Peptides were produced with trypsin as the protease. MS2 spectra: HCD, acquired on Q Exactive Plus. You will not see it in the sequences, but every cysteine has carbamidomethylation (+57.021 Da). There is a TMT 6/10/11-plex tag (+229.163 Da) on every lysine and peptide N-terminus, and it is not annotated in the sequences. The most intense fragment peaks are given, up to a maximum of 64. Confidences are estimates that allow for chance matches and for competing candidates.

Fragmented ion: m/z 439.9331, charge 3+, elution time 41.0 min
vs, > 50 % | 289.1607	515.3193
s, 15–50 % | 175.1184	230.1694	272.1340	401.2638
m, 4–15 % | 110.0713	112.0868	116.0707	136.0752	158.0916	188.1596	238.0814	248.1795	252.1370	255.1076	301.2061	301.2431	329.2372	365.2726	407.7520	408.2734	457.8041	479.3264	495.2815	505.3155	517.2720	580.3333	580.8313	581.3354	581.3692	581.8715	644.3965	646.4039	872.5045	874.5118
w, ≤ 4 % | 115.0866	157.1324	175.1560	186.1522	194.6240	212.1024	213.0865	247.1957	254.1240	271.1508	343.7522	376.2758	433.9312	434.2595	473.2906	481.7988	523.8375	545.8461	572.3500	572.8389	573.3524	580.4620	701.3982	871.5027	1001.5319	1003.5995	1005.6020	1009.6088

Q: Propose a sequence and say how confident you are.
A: VKDLDNR (confidence 99%)

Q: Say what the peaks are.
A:
mz,ion
112.0868,R-NH3 immonium
158.0916,y1-NH3
175.1184,y1
230.1694,whole tag
271.1508,y2-H2O
272.1340,y2-NH3
289.1607,y2
301.2431,a1
329.2372,b1
343.7522,b2(2+)
401.2638,b3(2+)
433.9312,precursor-H2O(3+)
434.2595,precursor-NH3(3+)
457.8041,b4(2+)
473.2906,KD internal
495.2815,y6(2+)
515.3193,b5(2+)
517.2720,y4
701.3982,KDLD internal